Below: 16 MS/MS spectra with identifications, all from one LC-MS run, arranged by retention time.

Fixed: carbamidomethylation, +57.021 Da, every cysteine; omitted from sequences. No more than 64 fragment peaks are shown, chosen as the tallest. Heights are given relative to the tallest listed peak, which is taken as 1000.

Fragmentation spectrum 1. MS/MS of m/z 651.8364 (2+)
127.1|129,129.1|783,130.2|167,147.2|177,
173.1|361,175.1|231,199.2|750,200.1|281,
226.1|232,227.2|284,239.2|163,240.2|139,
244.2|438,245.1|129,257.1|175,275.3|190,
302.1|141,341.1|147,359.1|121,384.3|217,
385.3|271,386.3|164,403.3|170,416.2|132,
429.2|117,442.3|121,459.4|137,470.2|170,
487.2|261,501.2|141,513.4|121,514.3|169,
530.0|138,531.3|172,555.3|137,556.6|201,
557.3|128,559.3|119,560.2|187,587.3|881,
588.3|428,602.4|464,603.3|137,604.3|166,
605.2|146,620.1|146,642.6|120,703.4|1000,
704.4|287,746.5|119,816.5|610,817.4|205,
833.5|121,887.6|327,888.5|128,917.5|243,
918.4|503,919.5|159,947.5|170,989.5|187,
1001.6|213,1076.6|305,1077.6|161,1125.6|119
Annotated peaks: 147.2 (y1), 275.3 (y2), 403.3 (y3), 531.3 (y4), 602.4 (y5), 703.4 (y6), 816.5 (y7), 887.6 (y8), 1001.6 (y9), 173.1 (b2), 302.1 (b3), 416.2 (b4), 487.2 (b5), 129.1 (y1-H2O), 385.3 (y3-H2O), 513.4 (y4-H2O), 514.3 (y4-NH3), 470.2 (b5-NH3), 603.3 (y5 M+1), 704.4 (y6 M+1), 817.4 (y7 M+1), 888.5 (y8 M+1)
Proposed sequence: GDENALTAQQKK
P(correct): 99%
Bonds covered: 10 of 11
Protein: Cytochrome c peroxidase Ccp (ccp, P37197)

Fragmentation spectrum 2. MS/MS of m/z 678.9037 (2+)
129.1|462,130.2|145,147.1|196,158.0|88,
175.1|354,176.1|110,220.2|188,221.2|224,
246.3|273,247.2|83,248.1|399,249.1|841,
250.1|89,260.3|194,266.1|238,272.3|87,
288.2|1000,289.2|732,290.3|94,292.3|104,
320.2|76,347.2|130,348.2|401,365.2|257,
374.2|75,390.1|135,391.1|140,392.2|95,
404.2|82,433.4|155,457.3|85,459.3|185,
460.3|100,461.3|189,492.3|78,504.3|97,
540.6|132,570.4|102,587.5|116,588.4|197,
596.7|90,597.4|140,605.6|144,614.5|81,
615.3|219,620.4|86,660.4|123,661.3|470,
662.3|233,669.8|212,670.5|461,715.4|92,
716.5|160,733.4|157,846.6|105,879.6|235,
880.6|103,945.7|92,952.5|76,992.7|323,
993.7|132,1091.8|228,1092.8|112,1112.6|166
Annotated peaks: 147.1 (y1), 260.3 (y2), 459.3 (y4), 588.4 (y5), 716.5 (y6), 879.6 (y7), 992.7 (y8), 1091.8 (y9), 266.1 (b2), 365.2 (b3), 129.1 (y1-H2O), 248.1 (b2-H2O), 249.1 (b2-NH3), 347.2 (b3-H2O), 348.2 (b3-NH3), 461.3 (b4-NH3), 952.5 (b8-NH3), 669.8 (parent-H2O^2+), 880.6 (y7 M+1), 993.7 (y8 M+1), 1092.8 (y9 M+1)
Proposed sequence: QHVIYKEAKIK
P(correct): 99%
Bonds covered: 8 of 10
Protein: Large ribosomal subunit protein bL33 (rpmG, P0A7P1)

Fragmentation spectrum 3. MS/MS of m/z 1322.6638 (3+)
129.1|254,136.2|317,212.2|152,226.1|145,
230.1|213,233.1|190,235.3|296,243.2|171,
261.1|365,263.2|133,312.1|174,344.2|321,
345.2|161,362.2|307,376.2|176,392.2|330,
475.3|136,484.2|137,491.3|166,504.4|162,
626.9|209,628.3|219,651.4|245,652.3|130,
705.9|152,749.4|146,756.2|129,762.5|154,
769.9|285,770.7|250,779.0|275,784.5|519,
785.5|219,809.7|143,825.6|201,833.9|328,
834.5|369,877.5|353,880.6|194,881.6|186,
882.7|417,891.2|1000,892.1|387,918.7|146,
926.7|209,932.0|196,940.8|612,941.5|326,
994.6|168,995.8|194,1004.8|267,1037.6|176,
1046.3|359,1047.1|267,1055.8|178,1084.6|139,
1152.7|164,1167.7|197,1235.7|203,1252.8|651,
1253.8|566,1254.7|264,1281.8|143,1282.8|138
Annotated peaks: 261.1 (y2), 376.2 (y3), 504.4 (y4), 651.4 (y5), 880.6 (y7), 1084.6 (y9), 1252.8 (y11), 626.9 (y11^2+), 263.2 (b2), 392.2 (b3), 491.3 (b4), 628.3 (b5), 784.5 (b6), 994.6 (b8), 1152.7 (b10), 1281.8 (b11), 705.9 (b12^2+), 769.9 (b13^2+), 833.9 (b14^2+), 891.2 (b15^2+), 940.8 (b16^2+), 1004.8 (b17^2+), 129.1 (y1-H2O), 243.2 (y2-H2O), 762.5 (y6-NH3), 1046.3 (b18-H2O^2+), 235.3 (a2), 1235.7 (y11-NH3 or y32^3+), 136.2 (Imm-Y), 652.3 (y5 M+1), 785.5 (b6 M+1), 1253.8 (y11 M+1), 1282.8 (b11 M+1)
Proposed sequence: YVEVHRPLSAEEQQNVQTMPYTLPAGFTQFKDNK
P(correct): 90%
Bonds covered: 21 of 33
Protein: Probable L,D-transpeptidase YnhG (ynhG, P76193)

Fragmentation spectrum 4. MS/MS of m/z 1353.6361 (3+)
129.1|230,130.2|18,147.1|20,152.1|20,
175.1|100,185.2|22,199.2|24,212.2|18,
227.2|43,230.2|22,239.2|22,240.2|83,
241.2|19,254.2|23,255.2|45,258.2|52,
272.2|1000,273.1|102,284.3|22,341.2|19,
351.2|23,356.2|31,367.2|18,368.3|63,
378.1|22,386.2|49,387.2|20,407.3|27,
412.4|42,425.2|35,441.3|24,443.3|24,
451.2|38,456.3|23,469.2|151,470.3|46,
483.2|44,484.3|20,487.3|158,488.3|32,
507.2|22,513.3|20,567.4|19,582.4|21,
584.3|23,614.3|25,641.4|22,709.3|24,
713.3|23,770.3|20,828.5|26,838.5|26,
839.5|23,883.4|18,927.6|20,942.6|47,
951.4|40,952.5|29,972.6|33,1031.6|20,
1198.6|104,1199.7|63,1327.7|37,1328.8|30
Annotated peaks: 175.1 (y1), 272.2 (y2), 614.3 (y5), 972.6 (y9), 1198.6 (y11), 1327.7 (y12), 258.2 (b2), 386.2 (b3), 487.3 (b4), 584.3 (b5), 713.3 (b6), 770.3 (b7), 1031.6 (b18^2+), 254.2 (y2-H2O), 255.2 (y2-NH3), 240.2 (b2-H2O), 368.3 (b3-H2O), 230.2 (a2), 469.2 (b4-H2O or y4-NH3), 488.3 (b4 M+1), 1199.7 (y11 M+1), 1328.8 (y12 M+1)
Proposed sequence: EQKTPEGQAPEEIIMDQHEEIEAVEPEASAEQVDPR
P(correct): 90%
Bonds covered: 13 of 35
Protein: Protein GrpE (grpE, Q7ABI1)

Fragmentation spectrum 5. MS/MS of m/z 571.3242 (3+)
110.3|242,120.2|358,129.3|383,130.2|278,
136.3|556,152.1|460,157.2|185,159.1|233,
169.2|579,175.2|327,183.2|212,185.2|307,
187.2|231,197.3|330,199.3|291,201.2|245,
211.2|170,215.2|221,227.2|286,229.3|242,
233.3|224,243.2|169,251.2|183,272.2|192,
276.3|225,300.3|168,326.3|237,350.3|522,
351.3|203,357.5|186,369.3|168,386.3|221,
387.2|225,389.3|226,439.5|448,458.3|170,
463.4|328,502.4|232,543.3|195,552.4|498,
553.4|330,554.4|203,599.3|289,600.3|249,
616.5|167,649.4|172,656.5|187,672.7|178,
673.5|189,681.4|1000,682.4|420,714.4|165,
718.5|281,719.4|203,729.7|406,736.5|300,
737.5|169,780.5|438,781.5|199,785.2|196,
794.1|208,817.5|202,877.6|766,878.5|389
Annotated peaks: 175.2 (y1), 276.3 (y2), 389.3 (y3), 552.4 (y4), 681.4 (y5), 780.5 (y6), 877.6 (y7), 439.5 (y7^2+), 350.3 (b3), 463.4 (b4), 649.4 (b5), 736.5 (b6), 157.2 (y1-H2O), 718.5 (b6-H2O), 817.5 (b7-H2O), 185.2 (a2), 110.3 (Imm-H), 136.3 (Imm-Y), 159.1 (Imm-W), 682.4 (y5 M+1), 737.5 (b6 M+1), 781.5 (y6 M+1), 878.5 (y7 M+1)
Proposed sequence: LVHIWSVPVEYLTR
P(correct): 99%
Bonds covered: 11 of 13
Protein: nitrate reductase (quinone) (narI, A0A9Q6ZR39)

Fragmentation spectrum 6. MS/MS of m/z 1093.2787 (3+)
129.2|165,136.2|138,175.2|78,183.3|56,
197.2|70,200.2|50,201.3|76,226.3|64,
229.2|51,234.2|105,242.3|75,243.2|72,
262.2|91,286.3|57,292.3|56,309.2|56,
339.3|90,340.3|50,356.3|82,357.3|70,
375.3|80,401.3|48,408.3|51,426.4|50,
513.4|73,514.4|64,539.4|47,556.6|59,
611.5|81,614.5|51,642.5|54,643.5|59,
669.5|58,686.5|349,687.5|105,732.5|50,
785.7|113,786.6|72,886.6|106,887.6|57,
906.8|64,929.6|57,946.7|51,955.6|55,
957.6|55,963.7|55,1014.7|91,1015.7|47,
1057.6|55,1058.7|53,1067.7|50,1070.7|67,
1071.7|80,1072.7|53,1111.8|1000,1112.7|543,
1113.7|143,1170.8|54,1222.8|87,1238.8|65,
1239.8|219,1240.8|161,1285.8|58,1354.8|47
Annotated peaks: 175.2 (y1), 686.5 (y6), 785.7 (y7), 886.6 (y8), 957.6 (y9), 1014.7 (y10), 1111.8 (y11), 1239.8 (y12), 513.4 (b5), 614.5 (b6), 929.6 (b9), 1057.6 (b10), 1170.8 (b11), 1285.8 (b12), 906.8 (b17^2+), 963.7 (b18^2+), 669.5 (y6-NH3), 1222.8 (y12-NH3), 687.5 (y6 M+1), 786.6 (y7 M+1), 887.6 (y8 M+1), 1015.7 (y10 M+1), 1112.7 (y11 M+1), 1240.8 (y12 M+1)
Proposed sequence: KTLGLTGEEKIDIGDLQNLQPGATVPVTLTR
P(correct): 90%
Bonds covered: 16 of 30
Protein: Aconitate hydratase A (acnA, P25516)

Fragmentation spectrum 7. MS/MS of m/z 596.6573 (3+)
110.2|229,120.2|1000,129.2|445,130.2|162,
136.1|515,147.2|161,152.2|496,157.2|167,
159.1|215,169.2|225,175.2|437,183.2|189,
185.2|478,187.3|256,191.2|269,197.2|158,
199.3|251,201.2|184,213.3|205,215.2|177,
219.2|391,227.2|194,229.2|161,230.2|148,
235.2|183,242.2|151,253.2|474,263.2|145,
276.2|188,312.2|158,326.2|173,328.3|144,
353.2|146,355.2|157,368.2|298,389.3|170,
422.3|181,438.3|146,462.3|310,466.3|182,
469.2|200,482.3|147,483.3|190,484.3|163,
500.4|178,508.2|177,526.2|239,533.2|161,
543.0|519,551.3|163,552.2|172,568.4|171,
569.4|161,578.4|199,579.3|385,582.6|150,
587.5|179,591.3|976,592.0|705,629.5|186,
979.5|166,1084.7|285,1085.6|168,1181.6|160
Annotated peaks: 175.2 (y1), 152.2 (y2^2+), 629.5 (y5), 1084.7 (y9), 543.0 (y9^2+), 1181.6 (y10), 591.3 (y10^2+), 219.2 (b2), 389.3 (b4), 157.2 (y1-H2O), 201.2 (b2-H2O), 191.2 (a2), 120.2 (Imm-F), 159.1 (Imm-W), 1085.6 (y9 M+1)
Proposed sequence: FAIGFAPPGWDNVLKR
P(correct): 90%
Bonds covered: 7 of 15
Protein: DNA primase (dnaG, P0ABS6)

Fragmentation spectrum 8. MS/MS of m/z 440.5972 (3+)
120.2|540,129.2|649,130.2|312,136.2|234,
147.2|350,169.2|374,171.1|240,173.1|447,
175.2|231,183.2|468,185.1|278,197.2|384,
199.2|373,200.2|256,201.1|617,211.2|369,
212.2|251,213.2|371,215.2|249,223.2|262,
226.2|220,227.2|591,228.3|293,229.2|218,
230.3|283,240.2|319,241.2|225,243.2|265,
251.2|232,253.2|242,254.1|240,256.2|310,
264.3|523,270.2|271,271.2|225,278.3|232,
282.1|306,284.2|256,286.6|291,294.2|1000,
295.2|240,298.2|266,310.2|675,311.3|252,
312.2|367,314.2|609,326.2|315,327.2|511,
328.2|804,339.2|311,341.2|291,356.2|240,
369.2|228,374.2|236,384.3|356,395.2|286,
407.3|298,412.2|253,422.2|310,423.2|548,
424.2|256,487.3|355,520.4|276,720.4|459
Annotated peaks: 147.2 (y1), 294.2 (y2), 407.3 (y3), 520.4 (y4), 720.4 (y6), 374.2 (b3), 487.3 (b4), 129.2 (y1-H2O), 243.2 (b2-NH3), 356.2 (b3-H2O), 120.2 (Imm-F)
Proposed sequence: MKNLIAELLFK
P(correct): 99%
Bonds covered: 7 of 10
Protein: Anti-adapter protein IraP (iraP, P0AAP0)

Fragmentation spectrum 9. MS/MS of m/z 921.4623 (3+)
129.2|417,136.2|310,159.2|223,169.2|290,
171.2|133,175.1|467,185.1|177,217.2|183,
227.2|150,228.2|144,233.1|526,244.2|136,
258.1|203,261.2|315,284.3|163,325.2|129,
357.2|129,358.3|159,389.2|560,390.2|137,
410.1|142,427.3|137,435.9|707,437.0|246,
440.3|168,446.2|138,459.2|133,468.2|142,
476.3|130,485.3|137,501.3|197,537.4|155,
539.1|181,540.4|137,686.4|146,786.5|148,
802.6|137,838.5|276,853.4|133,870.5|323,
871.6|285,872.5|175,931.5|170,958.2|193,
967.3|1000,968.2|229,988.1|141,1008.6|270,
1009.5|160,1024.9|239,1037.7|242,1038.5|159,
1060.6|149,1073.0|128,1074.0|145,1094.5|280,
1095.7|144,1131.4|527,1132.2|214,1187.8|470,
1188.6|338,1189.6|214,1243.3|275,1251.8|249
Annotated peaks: 175.1 (y1), 838.5 (y7), 476.3 (y8^2+), 1008.6 (y9), 967.3 (y17^2+), 1074.0 (y19^2+), 1131.4 (y20^2+), 1187.8 (y21^2+), 1251.8 (y22^2+), 261.2 (b2), 389.2 (b3), 357.2 (y3-H2O), 485.3 (b4-NH3), 233.1 (a2), 931.5 (a8), 358.3 (y3-NH3 or b6^2+), 136.2 (Imm-Y), 159.2 (Imm-W), 390.2 (b3 M+1), 1009.5 (y9 M+1)
Proposed sequence: M[Oxidation]LQLNVDERPLICGVGLGGYWAER
P(correct): 90%
Bonds covered: 9 of 23
Protein: UPF0227 protein YcfP (ycfP, P0A8E3)

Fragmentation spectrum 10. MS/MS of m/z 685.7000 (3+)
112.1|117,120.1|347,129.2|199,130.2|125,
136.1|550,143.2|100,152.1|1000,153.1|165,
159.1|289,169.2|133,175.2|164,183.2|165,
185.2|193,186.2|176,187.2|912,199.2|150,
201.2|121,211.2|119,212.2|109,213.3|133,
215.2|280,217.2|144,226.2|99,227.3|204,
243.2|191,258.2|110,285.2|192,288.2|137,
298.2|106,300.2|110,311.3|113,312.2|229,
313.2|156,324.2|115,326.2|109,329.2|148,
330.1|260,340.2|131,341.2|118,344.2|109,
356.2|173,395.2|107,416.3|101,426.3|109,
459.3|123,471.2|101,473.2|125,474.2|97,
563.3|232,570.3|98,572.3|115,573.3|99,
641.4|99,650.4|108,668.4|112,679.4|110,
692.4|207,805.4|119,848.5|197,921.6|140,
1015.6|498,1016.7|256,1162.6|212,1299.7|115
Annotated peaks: 175.2 (y1), 329.2 (y3), 416.3 (y4), 563.3 (y5), 692.4 (y6), 805.4 (y7), 1015.6 (y9), 1162.6 (y10), 1299.7 (y11), 650.4 (y11^2+), 215.2 (b2), 570.3 (b6), 311.3 (y3-H2O), 312.2 (y3-NH3), 187.2 (a2), 120.1 (Imm-F), 159.1 (Imm-W), 1016.7 (y9 M+1)
Proposed sequence: TLGQVAWHFPLIEFSPGR
P(correct): 99%
Bonds covered: 11 of 17
Protein: Uroporphyrinogen-III synthase (hemD, A0A9Q6ZRD6)

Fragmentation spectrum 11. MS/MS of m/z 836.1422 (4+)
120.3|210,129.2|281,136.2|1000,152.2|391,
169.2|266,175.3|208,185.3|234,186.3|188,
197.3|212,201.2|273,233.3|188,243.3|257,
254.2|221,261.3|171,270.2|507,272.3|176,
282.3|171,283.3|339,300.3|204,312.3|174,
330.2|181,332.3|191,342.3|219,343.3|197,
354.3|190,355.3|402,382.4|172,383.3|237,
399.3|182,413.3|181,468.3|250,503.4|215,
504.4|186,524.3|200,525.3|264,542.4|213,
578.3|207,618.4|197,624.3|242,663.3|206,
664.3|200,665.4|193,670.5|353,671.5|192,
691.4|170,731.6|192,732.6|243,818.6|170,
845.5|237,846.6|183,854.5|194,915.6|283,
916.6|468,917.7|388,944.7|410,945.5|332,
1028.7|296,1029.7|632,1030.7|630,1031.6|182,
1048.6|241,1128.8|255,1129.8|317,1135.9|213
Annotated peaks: 261.3 (y2), 332.3 (y3), 578.3 (y5), 1048.6 (y9), 691.4 (b6), 854.5 (b7), 413.3 (y4-H2O), 663.3 (a6), 120.3 (Imm-F), 136.2 (Imm-Y)
Proposed sequence: YDANNIYLATTYSETQNMTVFADHFVANK
P(correct): 90%
Bonds covered: 6 of 28
Protein: Putative outer membrane porin protein NmpC (nmpC, P21420)

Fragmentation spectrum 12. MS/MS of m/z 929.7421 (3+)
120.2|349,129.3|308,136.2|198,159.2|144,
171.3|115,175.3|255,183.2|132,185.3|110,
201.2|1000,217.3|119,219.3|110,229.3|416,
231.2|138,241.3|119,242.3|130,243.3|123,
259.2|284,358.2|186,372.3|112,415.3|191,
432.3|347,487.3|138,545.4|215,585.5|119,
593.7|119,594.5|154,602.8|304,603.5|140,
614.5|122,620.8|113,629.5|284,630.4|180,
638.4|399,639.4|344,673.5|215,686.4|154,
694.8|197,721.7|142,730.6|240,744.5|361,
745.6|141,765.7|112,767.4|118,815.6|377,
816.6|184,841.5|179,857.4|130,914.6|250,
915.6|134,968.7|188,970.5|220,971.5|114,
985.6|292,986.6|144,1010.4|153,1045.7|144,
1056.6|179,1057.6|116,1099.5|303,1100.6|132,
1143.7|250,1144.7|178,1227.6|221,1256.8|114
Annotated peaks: 175.3 (y1), 639.4 (y5), 841.5 (y7), 970.5 (y8), 1099.5 (y9), 1227.6 (y10), 614.5 (y10^2+), 968.7 (y16^2+), 229.3 (b2), 358.2 (b3), 487.3 (b4), 201.2 (a2), 120.2 (Imm-F), 136.2 (Imm-Y), 971.5 (y8 M+1), 1100.6 (y9 M+1)
Proposed sequence: DLEEFAM[Oxidation]SYEESLKEESDSVFMR
P(correct): 90%
Bonds covered: 10 of 22
Protein: Uncharacterized protein YbeL (ybeL, P0AAU1)

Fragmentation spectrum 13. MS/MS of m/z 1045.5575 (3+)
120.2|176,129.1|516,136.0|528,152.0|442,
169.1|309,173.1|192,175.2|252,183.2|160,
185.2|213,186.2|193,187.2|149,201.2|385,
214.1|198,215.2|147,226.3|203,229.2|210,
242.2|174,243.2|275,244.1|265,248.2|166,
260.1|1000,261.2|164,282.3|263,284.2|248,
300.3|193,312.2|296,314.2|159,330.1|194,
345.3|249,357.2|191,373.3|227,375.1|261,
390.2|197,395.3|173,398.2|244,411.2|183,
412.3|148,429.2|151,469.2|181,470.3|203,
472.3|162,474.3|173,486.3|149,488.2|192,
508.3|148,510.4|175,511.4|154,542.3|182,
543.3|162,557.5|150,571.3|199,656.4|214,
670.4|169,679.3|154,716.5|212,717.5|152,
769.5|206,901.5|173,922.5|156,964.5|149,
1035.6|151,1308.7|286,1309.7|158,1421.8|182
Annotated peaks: 248.2 (y2), 474.3 (y4), 716.5 (y6), 260.1 (b3), 373.3 (b4), 488.2 (b5), 656.4 (b7), 769.5 (b8), 129.1 (y1-H2O), 242.2 (b3-H2O), 470.3 (b5-H2O), 345.3 (a4), 120.2 (Imm-F)
Proposed sequence: SGDIDPAIIFHLHDTLGMSVDAINKLLTK
P(correct): 90%
Bonds covered: 8 of 28
Protein: Acetate kinase (ackA, P0A6A5)

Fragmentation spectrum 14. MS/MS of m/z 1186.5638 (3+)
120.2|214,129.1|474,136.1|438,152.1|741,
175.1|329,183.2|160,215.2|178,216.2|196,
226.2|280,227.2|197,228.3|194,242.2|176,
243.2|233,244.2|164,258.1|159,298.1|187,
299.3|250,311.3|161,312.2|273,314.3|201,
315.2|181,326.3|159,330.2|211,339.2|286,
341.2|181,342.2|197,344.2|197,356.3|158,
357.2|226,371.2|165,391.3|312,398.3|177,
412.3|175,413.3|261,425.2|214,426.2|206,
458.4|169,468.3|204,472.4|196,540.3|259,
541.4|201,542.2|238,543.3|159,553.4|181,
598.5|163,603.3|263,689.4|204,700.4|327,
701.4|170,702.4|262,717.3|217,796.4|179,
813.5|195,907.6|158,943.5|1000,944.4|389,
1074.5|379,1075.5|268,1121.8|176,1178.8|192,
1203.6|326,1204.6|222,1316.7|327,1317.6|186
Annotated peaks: 175.1 (y1), 391.3 (y3), 603.3 (y5), 717.3 (y6), 943.5 (y8), 1074.5 (y9), 1203.6 (y10), 1316.7 (y11), 129.1 (b2), 216.2 (b3), 344.2 (b4), 700.4 (b7), 813.5 (b8), 1121.8 (b20^2+), 326.3 (b4-H2O), 796.4 (b8-NH3), 472.4 (y8^2+ or b5), 120.2 (Imm-F), 701.4 (b7 M+1), 944.4 (y8 M+1), 1075.5 (y9 M+1), 1204.6 (y10 M+1), 1317.6 (y11 M+1)
Proposed sequence: GASQQVELPPFAEFWQANQLIEMPENPDSER
P(correct): 90%
Bonds covered: 13 of 30
Protein: Biotin sulfoxide reductase (bisC, P20099)

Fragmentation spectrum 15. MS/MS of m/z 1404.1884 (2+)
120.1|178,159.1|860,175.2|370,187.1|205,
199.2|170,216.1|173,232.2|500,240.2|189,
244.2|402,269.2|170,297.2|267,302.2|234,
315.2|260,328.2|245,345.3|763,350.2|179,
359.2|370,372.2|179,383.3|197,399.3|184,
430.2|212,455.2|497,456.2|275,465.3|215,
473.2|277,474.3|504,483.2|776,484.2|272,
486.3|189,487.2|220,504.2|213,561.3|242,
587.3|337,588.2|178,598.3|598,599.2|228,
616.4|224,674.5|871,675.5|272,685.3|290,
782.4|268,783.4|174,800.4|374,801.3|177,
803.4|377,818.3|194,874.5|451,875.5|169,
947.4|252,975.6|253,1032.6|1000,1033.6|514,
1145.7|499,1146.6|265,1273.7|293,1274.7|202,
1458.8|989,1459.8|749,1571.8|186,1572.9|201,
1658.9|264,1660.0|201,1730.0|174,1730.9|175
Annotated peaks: 175.2 (y1), 232.2 (y2), 345.3 (y3), 474.3 (y4), 587.3 (y5), 674.5 (y6), 803.4 (y7), 874.5 (y8), 975.6 (y9), 1032.6 (y10), 1145.7 (y11), 1273.7 (y12), 1458.8 (y14), 1571.8 (y15), 1658.9 (y16), 1730.0 (y17), 187.1 (b2), 315.2 (b4), 616.4 (b6), 818.3 (b8), 328.2 (y3-NH3), 240.2 (b3-H2O), 297.2 (b4-H2O), 483.2 (b5-H2O), 598.3 (b6-H2O), 685.3 (b7-H2O), 800.4 (b8-H2O), 947.4 (b9-H2O), 473.2 (a5), 120.1 (Imm-F), 484.2 (b5-H2O M+1), 599.2 (b6-H2O M+1), 675.5 (y6 M+1), 801.3 (b8-H2O M+1), 875.5 (y8 M+1), 1033.6 (y10 M+1), 1146.6 (y11 M+1), 1274.7 (y12 M+1), 1459.8 (y14 M+1), 1572.9 (y15 M+1), 1660.0 (y16 M+1), 1730.9 (y17 M+1)
Proposed sequence: EGAGWDSDFLASIGQQLGTAESLELGR
P(correct): 90%
Bonds covered: 20 of 26
Protein: Putative acyl-CoA dehydrogenase AidB (aidB, P33224)

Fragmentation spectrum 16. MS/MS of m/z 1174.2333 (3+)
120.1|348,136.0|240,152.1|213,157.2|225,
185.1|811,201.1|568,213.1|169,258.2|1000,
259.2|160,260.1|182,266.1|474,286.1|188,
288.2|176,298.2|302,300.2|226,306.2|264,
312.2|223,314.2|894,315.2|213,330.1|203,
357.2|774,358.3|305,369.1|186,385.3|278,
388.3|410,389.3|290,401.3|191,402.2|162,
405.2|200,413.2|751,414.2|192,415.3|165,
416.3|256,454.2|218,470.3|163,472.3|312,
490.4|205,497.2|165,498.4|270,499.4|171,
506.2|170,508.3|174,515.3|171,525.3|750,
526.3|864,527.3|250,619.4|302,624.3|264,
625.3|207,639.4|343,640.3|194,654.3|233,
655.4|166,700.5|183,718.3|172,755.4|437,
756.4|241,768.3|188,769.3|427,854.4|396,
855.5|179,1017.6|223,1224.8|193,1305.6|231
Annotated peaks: 260.1 (y2), 388.3 (y4), 525.3 (y5), 624.3 (y6), 755.4 (y7), 854.4 (y8), 1017.6 (y9), 1305.6 (y12), 185.1 (b2), 314.2 (b3), 413.2 (b4), 718.3 (b7), 508.3 (y5-NH3), 385.3 (a4), 286.1 (a3 or b6^2+), 120.1 (Imm-F), 136.0 (Imm-Y), 414.2 (b4 M+1), 756.4 (y7 M+1), 855.5 (y8 M+1)
Proposed sequence: LAEVTGFPCVPAEDLIEATSDCGAYVMVHGALK
P(correct): 90%
Bonds covered: 12 of 32
Protein: Aspartate ammonia-lyase (aspA, Q8XDS0)

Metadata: The biological source of the sample is Escherichia coli. Experimental condition: material: cell pellet; medium: Mueller-Hinton II broth; time: overnight culture. Digest: trypsin. Spectra were recorded on Orbitrap Fusion Lumos using HCD fragmentation. MS2 resolution: low (0.5 m/z tolerance).